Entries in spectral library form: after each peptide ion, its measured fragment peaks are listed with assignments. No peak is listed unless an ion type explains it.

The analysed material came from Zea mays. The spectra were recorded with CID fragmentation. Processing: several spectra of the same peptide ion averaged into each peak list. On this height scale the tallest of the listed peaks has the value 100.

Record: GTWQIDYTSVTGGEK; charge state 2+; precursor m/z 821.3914
<peaks>
[315.139 24] internal WQ
[327.139 20] b3-H2O
[345.149 12] b3
[390.192 15] y4
[455.196 15] b4-H2O
[473.206 45] b4
[491.238 25] y5
[558.293 11] a5
[568.279 10] b5-H2O
[569.266 14] b5-NH3
[586.290 31] b5
[590.303 14] y6
[640.306 11] y12-H2O 2+
[640.805 12] y12-H2O 2+ iso1
[649.309 13] y12 2+
[677.336 38] y7
[701.316 13] b6
[733.833 15] y13-NH3 2+
[742.346 27] y13 2+
[778.382 47] y8
[812.377 13] parent-H2O 2+
[812.873 15] parent-NH3 2+
[864.377 13] b7
[941.443 39] y9
[1056.471 100] y10
[1169.553 55] y11
[1297.609 16] y12
</peaks>
P(correct): 0.99

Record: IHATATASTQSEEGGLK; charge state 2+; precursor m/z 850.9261
<peaks>
[251.150 68] b2
[322.183 67] b3
[494.265 59] b5
[577.296 26] b6-H2O
[595.315 36] b6
[648.331 23] b7-H2O
[666.349 51] b7
[735.370 22] b8-H2O
[753.379 24] b8
[785.870 39] y16-NH3 2+
[841.914 99] parent-H2O 2+
[847.401 27] y8
[948.453 29] y9
[1035.498 100] y10
[1207.569 42] y12
[1208.564 44] y12 iso1
[1278.612 61] y13
[1279.600 25] y13 iso1
[1450.711 13] y15
</peaks>
P(correct): 0.99